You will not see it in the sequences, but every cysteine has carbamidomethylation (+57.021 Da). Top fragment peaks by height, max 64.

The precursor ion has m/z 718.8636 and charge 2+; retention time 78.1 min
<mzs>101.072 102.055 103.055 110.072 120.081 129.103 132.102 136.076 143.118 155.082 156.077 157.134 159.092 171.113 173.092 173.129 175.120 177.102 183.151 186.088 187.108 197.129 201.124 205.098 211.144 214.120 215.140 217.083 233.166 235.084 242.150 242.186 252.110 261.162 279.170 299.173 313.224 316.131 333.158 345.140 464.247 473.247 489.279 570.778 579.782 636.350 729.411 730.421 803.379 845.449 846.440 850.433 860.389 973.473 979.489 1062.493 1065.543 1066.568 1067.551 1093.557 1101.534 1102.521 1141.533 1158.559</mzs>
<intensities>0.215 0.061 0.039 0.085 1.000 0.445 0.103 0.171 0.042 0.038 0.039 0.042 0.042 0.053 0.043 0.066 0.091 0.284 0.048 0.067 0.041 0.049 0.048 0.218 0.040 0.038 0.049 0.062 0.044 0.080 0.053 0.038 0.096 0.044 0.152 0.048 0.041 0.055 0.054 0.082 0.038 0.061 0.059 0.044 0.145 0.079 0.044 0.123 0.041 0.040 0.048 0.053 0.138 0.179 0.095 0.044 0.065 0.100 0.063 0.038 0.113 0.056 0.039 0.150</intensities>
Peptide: KLADNCTGLQGFL - secure
Theoretical neutral mass: 1435.7129 Da | Precursor mass error: -0.2 ppm | Share of listed intensity explained: 41% | Bond coverage: 8 of 12 | Observed mass: 1435.713 Da
Interpreted peaks: {"120.08": "immonium F", "101.07": "immonium Q", "973.47": "b9", "279.17": "y2", "1158.56": "b11", "579.78": "b11++", "860.39": "b8", "1101.53": "b10", "132.10": "y1", "333.16": "internal QGF", "299.17": "internal GLQ", "570.78": "b11-H2O++", "313.22": "b3", "803.38": "b7", "1141.53": "b11-NH3", "242.19": "b2", "464.25": "y4"}

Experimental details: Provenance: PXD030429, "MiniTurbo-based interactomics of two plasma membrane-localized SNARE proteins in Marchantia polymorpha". Species: Marchantia polymorpha. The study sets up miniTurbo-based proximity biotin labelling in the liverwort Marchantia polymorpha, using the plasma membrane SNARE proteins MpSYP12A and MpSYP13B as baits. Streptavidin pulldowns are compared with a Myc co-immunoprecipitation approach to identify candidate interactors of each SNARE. Digestion was done with trypsin. Instrument: Q Exactive, HCD.